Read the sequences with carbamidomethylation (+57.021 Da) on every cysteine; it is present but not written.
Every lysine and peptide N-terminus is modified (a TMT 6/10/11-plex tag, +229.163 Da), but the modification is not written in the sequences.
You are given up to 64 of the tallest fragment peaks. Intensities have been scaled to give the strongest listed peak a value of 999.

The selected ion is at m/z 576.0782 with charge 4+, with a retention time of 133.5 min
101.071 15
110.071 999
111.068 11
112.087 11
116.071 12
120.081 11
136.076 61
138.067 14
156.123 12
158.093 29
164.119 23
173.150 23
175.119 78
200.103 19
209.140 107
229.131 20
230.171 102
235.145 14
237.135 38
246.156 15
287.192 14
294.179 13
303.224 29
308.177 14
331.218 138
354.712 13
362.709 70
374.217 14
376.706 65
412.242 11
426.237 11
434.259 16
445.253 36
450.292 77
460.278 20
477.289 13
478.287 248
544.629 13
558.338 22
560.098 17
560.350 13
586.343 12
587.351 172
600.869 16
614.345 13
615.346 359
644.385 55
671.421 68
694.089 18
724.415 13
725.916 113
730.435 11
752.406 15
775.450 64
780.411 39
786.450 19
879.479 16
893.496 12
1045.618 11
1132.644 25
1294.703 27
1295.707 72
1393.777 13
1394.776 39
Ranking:
1) TFHHVYSGKDLIAQAR 99%
Modifications: only the fixed ones | Elemental formula: C99[13C]8H167N27[15N]2O27 | Monoisotopic mass: 2300.2795 Da | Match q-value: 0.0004 | From protein: Nucleolar RNA helicase 2 (Ddx21, Q9JIK5) | Organism: Mus musculus | Measured neutral mass: 2300.284 Da | Order taken from the database: G8-K9
Matched peaks: 175.119 -> y1; 246.156 -> y2; 374.217 -> y3; 445.253 -> y4; 558.338 -> y5; 671.421 -> y6; 786.450 -> y7; 600.869 -> y9^2; 644.385 -> y10^2; 725.916 -> y11^2; 775.450 -> y12^2; 331.218 -> b1; 478.287 -> b2; 615.346 -> b3; 308.177 -> b3^2; 752.406 -> b4; 376.706 -> b4^2; 426.237 -> b5^2; 158.093 -> y1-NH3; 229.131 -> y2-NH3; 460.278 -> b2-H2O; 303.224 -> a1; 450.292 -> a2; 587.351 -> a3; 724.415 -> a4; 200.103 -> int. AQ; 209.140 -> int. HV-CO; 237.135 -> int. HV; 101.071 -> imm. Q; 110.071 -> imm. H; 112.087 -> imm. R-NH3; 120.081 -> imm. F; 136.076 -> imm. Y; 230.171 -> intact tag

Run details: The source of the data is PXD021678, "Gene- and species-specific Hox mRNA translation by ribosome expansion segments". The sample was prepared from Mus musculus. Recorded for this sample: strain: C3H/10T1/2; material: cell lysate; extract: 4xS1m aptamer RNA pulldown, RNase A eluate. The digest was prepared with trypsin. The mass spectrometer used was LTQ Orbitrap Elite, with HCD as the fragmentation method.